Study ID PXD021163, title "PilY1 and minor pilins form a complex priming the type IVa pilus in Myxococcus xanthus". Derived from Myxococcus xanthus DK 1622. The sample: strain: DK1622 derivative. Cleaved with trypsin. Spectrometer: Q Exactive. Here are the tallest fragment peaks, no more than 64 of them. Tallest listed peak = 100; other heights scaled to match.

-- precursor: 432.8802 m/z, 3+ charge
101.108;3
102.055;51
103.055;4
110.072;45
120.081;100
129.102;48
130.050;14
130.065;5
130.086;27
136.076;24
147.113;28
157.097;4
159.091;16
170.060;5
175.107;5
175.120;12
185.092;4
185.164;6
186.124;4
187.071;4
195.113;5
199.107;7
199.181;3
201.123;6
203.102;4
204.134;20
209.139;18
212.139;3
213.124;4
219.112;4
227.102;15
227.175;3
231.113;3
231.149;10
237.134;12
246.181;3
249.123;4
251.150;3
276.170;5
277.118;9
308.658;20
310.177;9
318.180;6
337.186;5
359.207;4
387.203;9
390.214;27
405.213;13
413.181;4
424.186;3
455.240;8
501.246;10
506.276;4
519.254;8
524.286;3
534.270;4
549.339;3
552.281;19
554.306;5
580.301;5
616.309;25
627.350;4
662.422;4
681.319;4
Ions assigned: 147.113 y1; 204.134 y2; 390.214 y3; 519.254 y4; 616.309 y5; 308.658 y5^2+; 276.170 b2; 405.213 b3; 552.281 b4; 681.319 b5; 129.102 y1-H2O; 130.086 y1-NH3; 186.124 y2-H2O; 501.246 y4-H2O; 387.203 b3-H2O; 534.270 b4-H2O; 101.108 a1; 524.286 a4; 199.107 int(EP-CO); 227.102 int(EP); 249.123 int(FE-CO); 277.118 int(FE); 413.181 int(PEW); 424.186 int(FEF); 102.055 imm. E; 120.081 imm. F; 159.091 imm. W
Interpretation: KFEFEPEWGK, probability 0.99
Theoretical neutral mass: 1295.6186 Da; Error: +0.1 ppm; Share of listed intensity explained: 64%; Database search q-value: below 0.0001; Protein match: Asparagine--tRNA ligase (asnS, Q1DA04); Species: Myxococcus xanthus; Observed mass: 1295.619 Da